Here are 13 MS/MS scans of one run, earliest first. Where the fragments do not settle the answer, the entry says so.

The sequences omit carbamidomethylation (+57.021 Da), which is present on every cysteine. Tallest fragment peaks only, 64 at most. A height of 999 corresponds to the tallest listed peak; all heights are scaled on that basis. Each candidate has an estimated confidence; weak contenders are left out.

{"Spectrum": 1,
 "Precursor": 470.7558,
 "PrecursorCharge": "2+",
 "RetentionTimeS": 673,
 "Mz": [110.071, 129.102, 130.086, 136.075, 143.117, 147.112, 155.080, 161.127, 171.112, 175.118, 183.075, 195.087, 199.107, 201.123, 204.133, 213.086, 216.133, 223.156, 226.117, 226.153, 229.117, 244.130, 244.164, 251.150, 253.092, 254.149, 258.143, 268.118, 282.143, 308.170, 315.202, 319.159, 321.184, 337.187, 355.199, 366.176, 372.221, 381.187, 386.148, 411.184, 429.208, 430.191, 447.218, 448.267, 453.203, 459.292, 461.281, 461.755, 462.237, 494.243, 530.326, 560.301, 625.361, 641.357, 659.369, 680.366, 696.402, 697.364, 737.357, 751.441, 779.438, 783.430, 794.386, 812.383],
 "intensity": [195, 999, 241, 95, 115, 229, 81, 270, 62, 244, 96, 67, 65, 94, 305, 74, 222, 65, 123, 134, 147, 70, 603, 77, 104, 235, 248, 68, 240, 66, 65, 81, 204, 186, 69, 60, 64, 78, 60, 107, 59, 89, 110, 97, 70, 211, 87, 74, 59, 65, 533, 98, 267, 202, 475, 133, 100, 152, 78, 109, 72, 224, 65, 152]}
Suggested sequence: (-18.01)-EAVEASKPK (0.75)
Matched peaks:
147.112 y1
244.164 y2
459.292 y4
530.326 y5
659.369 y6
183.075 b2
282.143 b3
411.184 b4
129.102 y1-H2O
130.086 y1-NH3
226.153 y2-H2O
641.357 y6-H2O
321.184 y6-H2O^2
155.080 a2
254.149 a3
461.755 precursor-H2O^2
462.237 precursor-NH3^2

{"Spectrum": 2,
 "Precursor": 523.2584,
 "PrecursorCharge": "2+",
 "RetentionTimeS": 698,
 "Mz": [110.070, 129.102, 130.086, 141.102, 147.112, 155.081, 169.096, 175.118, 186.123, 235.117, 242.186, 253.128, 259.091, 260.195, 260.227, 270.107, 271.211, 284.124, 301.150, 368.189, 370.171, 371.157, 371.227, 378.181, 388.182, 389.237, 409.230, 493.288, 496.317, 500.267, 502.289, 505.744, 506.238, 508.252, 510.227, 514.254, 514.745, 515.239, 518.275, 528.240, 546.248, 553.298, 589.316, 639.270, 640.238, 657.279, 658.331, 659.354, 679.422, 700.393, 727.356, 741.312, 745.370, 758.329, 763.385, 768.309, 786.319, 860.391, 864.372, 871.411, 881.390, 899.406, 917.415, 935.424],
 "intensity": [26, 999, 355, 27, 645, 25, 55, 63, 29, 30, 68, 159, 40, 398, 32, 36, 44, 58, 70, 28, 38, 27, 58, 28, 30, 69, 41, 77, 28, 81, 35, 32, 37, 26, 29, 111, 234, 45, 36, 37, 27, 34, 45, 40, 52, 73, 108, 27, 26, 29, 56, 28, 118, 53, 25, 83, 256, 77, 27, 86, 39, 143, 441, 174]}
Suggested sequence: KGDSS(-18.01)AEELK (0.85)
Modified residues: dehydration on S5
Calculated mass: 1044.5088 Da
Share of listed intensity explained: 81%
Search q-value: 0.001
From protein: Large ribosomal subunit protein eL13 (RPL13, P26373)
Matched peaks:
147.112 y1
260.195 y2
389.237 y3
518.275 y4
589.316 y5
658.331 y6
745.370 y7
860.391 y8
917.415 y9
186.123 b2
301.150 b3
388.182 b4
528.240 b6
657.279 b7
786.319 b8
899.406 b9
129.102 y1-H2O
130.086 y1-NH3
242.186 y2-H2O
371.227 y3-H2O
500.267 y4-H2O
727.356 y7-H2O
169.096 b2-NH3
284.124 b3-NH3
370.171 b4-H2O
371.157 b4-NH3
510.227 b6-H2O
639.270 b7-H2O
768.309 b8-H2O
881.390 b9-H2O
758.329 a8
871.411 a9
514.254 precursor-H2O^2
514.745 precursor-NH3^2
259.091 internal EE
270.107 internal S(-18.01)AE

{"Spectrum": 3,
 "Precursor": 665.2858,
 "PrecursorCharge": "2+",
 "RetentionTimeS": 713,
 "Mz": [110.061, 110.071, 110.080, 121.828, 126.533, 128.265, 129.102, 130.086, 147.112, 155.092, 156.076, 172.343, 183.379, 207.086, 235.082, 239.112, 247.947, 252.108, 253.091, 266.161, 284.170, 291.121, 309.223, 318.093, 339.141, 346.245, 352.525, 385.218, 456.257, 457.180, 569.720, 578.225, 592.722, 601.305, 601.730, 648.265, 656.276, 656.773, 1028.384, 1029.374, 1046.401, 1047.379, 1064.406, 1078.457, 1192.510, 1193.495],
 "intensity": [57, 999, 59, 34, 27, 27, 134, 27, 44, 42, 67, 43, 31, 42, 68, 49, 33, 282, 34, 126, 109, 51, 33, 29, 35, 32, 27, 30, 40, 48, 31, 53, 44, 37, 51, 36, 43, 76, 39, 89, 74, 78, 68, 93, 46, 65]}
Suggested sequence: HNSYT(-18.01)CEATHK (0.55) / HNSYTCE(-18.01)ATHK (0.30)
The site of the modification is ambiguous.
Matched peaks under the best match:
147.112 y1
284.170 y2
385.218 y3
456.257 y4
1078.457 y9
1192.510 y10
252.108 b2
339.141 b3
1046.401 b9
129.102 y1-H2O
130.086 y1-NH3
266.161 y2-H2O
235.082 b2-NH3
1028.384 b9-H2O
1029.374 b9-NH3
656.276 precursor-H2O^2
656.773 precursor-NH3^2
239.112 internal TH
110.071 imm H

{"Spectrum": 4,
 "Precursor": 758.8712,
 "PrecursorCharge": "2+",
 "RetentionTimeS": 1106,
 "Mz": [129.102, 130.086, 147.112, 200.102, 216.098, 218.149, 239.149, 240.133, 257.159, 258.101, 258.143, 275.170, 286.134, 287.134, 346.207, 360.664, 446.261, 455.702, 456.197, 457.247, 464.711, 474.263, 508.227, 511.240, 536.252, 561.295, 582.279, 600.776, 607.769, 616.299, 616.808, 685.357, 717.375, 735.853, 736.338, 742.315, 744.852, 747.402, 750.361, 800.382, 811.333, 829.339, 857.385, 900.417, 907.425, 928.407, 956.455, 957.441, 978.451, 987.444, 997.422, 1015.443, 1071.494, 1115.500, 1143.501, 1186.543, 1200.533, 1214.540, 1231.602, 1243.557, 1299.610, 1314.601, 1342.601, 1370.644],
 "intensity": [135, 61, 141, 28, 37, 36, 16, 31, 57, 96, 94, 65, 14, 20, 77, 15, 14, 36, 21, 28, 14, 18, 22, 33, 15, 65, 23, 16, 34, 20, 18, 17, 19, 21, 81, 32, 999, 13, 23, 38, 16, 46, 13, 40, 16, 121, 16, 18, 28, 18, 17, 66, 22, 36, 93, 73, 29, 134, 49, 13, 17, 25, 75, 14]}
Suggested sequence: no peptide assigned

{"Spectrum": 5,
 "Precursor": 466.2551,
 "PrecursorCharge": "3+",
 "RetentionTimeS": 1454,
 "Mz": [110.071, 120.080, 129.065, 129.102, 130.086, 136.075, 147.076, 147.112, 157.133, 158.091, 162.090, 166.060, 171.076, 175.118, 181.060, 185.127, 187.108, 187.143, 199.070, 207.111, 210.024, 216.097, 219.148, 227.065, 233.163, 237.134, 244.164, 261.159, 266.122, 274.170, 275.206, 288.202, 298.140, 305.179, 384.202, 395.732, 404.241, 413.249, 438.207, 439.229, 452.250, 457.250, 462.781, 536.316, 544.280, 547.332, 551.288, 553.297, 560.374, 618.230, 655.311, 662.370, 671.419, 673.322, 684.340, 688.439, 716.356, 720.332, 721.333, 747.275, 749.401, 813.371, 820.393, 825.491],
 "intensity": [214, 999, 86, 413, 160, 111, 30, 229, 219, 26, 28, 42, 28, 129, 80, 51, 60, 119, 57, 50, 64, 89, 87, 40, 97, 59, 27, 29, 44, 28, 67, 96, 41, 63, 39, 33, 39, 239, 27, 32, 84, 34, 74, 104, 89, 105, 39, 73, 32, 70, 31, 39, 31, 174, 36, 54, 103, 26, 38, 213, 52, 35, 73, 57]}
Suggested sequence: (-18.01)-EDVFVHQTAIKK (0.75)
Matched peaks:
147.112 y1
275.206 y2
560.374 y5
825.491 y7
413.249 y7^2
462.781 y8^2
536.316 y9^2
227.065 b2
129.102 y1-H2O
130.086 y1-NH3
404.241 y7-H2O^2
199.070 a2
298.140 a3
157.133 internal AI-CO
185.127 internal AI
237.134 internal VH
266.122 internal HQ
384.202 internal FVH
438.207 internal HQTA
110.071 imm H
120.080 imm F

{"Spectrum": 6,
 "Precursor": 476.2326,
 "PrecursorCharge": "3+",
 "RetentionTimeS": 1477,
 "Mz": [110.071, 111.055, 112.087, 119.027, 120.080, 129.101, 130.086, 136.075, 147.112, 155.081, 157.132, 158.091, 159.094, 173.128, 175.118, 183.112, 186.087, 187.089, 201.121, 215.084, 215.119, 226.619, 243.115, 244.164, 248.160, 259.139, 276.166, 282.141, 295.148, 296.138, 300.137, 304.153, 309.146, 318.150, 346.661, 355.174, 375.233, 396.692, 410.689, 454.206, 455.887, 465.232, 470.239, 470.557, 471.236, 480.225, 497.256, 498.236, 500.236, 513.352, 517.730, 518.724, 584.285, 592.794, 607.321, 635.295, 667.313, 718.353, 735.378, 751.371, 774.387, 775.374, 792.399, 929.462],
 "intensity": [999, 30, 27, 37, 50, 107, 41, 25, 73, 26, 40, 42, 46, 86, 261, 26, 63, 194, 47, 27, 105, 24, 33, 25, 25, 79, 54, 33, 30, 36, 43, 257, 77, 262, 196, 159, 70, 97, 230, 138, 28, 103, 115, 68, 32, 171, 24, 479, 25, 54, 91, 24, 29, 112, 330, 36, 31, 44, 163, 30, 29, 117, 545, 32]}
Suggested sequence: no reliable match

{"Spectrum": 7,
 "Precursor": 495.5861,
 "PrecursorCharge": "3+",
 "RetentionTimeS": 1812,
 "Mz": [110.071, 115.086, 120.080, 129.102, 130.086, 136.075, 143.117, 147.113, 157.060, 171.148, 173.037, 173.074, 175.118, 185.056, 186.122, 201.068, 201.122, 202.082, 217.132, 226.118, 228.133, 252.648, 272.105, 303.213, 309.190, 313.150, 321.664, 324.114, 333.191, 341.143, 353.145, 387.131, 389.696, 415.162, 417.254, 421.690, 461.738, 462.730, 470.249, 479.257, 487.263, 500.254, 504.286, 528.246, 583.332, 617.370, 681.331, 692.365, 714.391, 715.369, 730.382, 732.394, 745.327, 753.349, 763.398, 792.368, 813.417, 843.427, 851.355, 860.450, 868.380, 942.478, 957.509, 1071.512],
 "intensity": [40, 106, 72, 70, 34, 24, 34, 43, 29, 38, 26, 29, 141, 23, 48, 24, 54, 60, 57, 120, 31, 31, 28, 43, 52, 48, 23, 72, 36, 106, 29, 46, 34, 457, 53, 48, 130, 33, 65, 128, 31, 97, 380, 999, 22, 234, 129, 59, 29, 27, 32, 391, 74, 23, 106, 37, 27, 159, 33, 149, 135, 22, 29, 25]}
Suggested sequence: M(+15.99)AVD(-18.01)LPQDISNKR (0.80)
Matched peaks:
175.118 y1
303.213 y2
417.254 y3
504.286 y4
252.648 y4^2
617.370 y5
309.190 y5^2
732.394 y6
860.450 y7
957.509 y8
479.257 y8^2
415.162 b4
528.246 b5
753.349 b7
868.380 b8
487.263 y4-NH3
714.391 y6-H2O
715.369 y6-NH3
843.427 y7-NH3
470.249 y8-H2O^2
201.068 b2-H2O
851.355 b8-NH3
500.254 a5
201.122 internal IS
202.082 internal SN
226.118 internal PQ
341.143 internal PQD

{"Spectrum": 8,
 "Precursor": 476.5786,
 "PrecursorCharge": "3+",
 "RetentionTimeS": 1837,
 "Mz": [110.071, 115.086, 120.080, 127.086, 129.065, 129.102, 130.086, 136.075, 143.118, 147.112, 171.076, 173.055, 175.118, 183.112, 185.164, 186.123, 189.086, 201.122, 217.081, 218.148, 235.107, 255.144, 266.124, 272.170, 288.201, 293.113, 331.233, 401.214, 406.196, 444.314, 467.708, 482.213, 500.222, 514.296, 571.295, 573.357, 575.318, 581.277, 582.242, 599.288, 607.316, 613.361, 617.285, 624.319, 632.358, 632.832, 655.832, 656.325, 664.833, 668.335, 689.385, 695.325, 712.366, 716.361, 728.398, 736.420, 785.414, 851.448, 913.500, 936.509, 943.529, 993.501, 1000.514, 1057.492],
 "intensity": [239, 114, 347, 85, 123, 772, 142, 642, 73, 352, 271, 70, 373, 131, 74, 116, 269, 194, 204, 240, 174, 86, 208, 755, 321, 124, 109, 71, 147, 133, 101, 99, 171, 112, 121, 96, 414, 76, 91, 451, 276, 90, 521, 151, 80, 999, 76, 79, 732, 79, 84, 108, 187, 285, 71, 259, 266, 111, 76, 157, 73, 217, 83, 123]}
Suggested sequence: HQSFVLVGETGS(-18.01)GK (0.25) / HQSFVLVGET(-18.01)GSGK (0.10) / HQSFVLVGE(-18.01)TGSGK (0.05)
The site of the modification is ambiguous.
Matched peaks under the best match:
147.112 y1
617.285 y7
716.361 y8
266.124 b2
500.222 b4
599.288 b5
712.366 b6
129.102 y1-H2O
130.086 y1-NH3
186.123 y2-H2O
255.144 y3-H2O
482.213 b4-H2O
581.277 b5-H2O
571.295 a5
110.071 imm H
120.080 imm F

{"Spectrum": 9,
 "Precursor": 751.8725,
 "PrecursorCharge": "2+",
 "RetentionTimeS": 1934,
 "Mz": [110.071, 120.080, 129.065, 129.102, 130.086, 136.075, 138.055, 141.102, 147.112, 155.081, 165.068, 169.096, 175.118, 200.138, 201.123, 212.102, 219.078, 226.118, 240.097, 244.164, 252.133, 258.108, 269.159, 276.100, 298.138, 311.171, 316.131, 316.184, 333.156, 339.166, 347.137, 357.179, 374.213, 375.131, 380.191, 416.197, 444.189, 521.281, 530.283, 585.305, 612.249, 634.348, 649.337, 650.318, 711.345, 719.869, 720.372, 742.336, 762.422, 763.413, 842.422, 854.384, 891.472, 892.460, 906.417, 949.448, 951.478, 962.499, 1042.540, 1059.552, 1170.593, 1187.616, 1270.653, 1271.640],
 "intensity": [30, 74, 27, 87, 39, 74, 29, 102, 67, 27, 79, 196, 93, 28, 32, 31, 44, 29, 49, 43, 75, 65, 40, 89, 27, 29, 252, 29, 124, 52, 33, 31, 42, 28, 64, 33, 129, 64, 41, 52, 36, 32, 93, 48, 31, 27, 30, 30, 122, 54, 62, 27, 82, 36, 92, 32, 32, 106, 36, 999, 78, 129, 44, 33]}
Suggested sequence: PAM(+15.99)QPAEIQFAQR (0.99)
Modified residues: oxidation on M3
Calculated mass: 1501.7347 Da
Share of listed intensity explained: 66%
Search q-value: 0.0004
From protein: Ribosomal RNA processing protein 1 homolog B (RRP1B, Q14684)
Peptide ends: one end was not made by the enzyme
Matched peaks:
175.118 y1
374.213 y3
521.281 y4
649.337 y5
762.422 y6
891.472 y7
962.499 y8
1059.552 y9
530.283 y9^2
1187.616 y10
169.096 b2
316.131 b3
444.189 b4
1170.593 y10-NH3
585.305 y10-H2O^2
1270.653 y11-CH4SO
252.133 b3-CH4SO
380.191 b4-CH4SO
141.102 a2
416.197 a4
719.869 precursor-CH4SO^2
219.078 internal AM(+15.99)
226.118 internal QP
276.100 internal M(+15.99)Q
298.138 internal PAE
347.137 internal AM(+15.99)Q
120.080 imm F
720.372 precursor-CH4SO^2 iso1

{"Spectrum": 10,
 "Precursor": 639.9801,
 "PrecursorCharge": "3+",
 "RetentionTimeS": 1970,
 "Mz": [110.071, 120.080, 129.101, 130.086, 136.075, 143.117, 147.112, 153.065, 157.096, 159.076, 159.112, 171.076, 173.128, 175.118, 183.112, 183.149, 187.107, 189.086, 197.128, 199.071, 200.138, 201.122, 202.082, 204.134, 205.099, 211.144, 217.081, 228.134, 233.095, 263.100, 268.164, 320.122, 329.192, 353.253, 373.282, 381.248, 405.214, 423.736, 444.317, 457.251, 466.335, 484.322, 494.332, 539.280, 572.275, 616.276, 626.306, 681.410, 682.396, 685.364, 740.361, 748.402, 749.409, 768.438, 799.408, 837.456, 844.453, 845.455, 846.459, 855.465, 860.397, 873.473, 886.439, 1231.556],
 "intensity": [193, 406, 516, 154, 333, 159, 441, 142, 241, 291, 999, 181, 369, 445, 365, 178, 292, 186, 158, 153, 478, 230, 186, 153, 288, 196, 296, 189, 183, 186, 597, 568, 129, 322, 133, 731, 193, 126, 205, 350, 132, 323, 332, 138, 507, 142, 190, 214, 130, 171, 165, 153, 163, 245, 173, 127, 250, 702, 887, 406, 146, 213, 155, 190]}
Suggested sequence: QVSLESNASM(+15.99)SSNT(-18.01)PLVR (0.30) / QVSLESNASM(+15.99)SS(-18.01)NTPLVR (0.05)
The site of the modification is ambiguous.
Matched peaks under the best match:
175.118 y1
484.322 y4
681.410 y6
768.438 y7
855.465 y8
228.134 b2
837.456 y8-H2O
572.275 y11-NH3^2
886.439 y17-H2O^2
539.280 b5-H2O
626.306 b6-H2O
740.361 b7-H2O
200.138 a2

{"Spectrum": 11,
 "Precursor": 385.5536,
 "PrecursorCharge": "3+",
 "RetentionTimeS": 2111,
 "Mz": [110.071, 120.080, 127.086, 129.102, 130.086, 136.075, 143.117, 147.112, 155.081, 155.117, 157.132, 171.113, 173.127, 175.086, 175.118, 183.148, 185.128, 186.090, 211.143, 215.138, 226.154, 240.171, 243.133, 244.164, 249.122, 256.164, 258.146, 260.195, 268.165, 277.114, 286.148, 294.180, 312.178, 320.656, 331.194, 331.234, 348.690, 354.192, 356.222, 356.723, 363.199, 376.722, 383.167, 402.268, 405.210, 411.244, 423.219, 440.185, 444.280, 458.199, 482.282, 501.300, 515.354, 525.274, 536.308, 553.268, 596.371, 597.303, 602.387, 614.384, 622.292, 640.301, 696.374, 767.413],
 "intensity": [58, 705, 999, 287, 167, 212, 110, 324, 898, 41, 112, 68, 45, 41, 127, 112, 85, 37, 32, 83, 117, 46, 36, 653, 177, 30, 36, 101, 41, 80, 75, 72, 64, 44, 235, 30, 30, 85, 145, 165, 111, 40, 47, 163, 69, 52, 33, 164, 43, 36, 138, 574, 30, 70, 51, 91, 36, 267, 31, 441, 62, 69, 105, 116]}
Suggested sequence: ERN(-17.03)GLSLAALK (0.40)
Matched peaks:
147.112 y1
260.195 y2
331.234 y3
402.268 y4
515.354 y5
602.387 y6
286.148 b2
383.167 b3
440.185 b4
553.268 b5
640.301 b6
320.656 b6^2
129.102 y1-H2O
130.086 y1-NH3
622.292 b6-H2O
525.274 a5

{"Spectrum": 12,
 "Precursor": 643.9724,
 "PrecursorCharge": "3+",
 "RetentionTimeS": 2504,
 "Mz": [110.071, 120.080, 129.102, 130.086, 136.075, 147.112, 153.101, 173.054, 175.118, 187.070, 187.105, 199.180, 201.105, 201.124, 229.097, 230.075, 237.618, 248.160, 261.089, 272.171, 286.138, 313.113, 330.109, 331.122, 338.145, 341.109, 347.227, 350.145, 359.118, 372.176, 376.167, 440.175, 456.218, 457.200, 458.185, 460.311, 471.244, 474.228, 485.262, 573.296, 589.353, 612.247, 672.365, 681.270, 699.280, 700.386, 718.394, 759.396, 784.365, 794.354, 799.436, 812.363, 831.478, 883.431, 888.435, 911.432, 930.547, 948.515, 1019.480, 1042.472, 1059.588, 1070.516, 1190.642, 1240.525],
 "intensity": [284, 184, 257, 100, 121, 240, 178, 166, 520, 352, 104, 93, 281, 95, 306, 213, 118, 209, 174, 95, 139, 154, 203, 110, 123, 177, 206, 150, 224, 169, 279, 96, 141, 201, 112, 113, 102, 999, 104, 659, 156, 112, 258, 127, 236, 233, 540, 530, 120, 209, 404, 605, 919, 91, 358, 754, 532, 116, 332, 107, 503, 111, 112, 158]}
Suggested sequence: HQQW(+31.99)SLVMESVVPSDR (0.85)
Modified residues: dioxidation on W4
Calculated mass: 1928.9051 Da
Share of listed intensity explained: 47%
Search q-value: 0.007
From protein: Fibroblast growth factor receptor 3 (FGFR3, P22607)
Matched peaks:
175.118 y1
474.228 y4
237.618 y4^2
573.296 y5
672.365 y6
759.396 y7
888.435 y8
1019.480 y9
612.247 b4
699.280 b5
350.145 b5^2
812.363 b6
911.432 b7
456.218 b7^2
1042.472 b8
457.200 y4-NH3
376.167 b3-H2O
681.270 b5-H2O
794.354 b6-H2O
1240.525 b10-H2O
784.365 a6
187.105 internal SV
201.124 internal SL
261.089 internal ME
110.071 imm H

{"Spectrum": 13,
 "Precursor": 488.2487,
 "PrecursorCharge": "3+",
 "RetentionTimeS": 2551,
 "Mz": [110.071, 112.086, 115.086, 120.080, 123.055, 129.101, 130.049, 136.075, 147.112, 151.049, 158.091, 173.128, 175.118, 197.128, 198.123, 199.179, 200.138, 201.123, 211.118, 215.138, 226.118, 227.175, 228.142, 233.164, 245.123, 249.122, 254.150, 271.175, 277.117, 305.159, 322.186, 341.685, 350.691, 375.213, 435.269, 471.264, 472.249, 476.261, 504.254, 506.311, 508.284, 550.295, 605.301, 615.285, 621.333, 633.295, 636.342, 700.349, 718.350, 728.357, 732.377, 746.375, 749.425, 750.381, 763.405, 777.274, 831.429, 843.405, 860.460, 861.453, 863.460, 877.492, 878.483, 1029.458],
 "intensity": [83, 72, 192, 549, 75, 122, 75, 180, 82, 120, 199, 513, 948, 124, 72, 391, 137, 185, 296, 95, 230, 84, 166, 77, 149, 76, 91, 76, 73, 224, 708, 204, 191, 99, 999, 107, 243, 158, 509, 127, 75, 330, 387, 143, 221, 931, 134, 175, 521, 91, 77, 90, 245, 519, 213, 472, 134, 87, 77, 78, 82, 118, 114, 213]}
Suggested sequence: unidentified

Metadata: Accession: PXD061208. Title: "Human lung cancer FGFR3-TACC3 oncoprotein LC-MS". Origin (species): Homo sapiens. The study looks for interaction partners that may mediate oncogenesis driven by the FGFR3-TACC3 fusion in lung cancer. FLAG immunoprecipitates from A549 cells expressing FGFR3 or one of two FGFR3-TACC3 fusion variants (FTS, FTL) were analysed by label-free quantitative proteomics. RIPA lysis, anti-FLAG M2 bead immunoprecipitation, FASP trypsin digestion; nanoLC (C18, 60 min gradient) on Orbitrap Exploris 480 with FAIMS (-40/-60 V), DDA HCD, label-free. Experimental condition: strain: A549; material: cell lysate immunoprecipitate; genotype: FGFR3 overexpression; extract: anti-FLAG immunoprecipitation. Cleavage enzyme: trypsin. These are HCD spectra acquired on Orbitrap Exploris 480.